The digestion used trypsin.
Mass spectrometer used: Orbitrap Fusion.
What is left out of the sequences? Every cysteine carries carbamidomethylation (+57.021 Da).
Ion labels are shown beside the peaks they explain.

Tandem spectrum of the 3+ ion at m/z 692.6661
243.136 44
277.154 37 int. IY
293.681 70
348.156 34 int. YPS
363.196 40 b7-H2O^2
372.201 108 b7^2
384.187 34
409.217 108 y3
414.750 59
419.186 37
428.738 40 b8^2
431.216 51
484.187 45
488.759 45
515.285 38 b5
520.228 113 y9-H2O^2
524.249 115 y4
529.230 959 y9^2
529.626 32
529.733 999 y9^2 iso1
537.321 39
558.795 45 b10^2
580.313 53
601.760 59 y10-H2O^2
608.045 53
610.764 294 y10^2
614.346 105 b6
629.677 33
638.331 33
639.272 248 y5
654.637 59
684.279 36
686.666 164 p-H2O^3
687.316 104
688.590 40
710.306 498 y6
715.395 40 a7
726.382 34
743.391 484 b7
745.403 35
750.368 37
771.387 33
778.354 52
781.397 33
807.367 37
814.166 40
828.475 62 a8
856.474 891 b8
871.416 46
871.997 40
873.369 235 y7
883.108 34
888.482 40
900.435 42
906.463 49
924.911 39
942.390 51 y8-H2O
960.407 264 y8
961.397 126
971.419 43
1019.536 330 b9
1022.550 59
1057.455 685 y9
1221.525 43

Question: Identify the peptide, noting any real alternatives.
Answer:
* IKGDTVEIYPSYADDAYR [0.99]

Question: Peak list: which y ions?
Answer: y3, y4, y5, y6, y7, y8, y9 and y10.

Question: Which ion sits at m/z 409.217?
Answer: For m/z 409.217, the assignment is y3: the last 3 residues (AYR), charge 1+.

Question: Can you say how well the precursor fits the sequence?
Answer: Referenced to the computed m/z of 692.6689, the error is -4.0 ppm.

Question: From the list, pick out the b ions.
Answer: b5, b6, b7, b8, b9 and b10.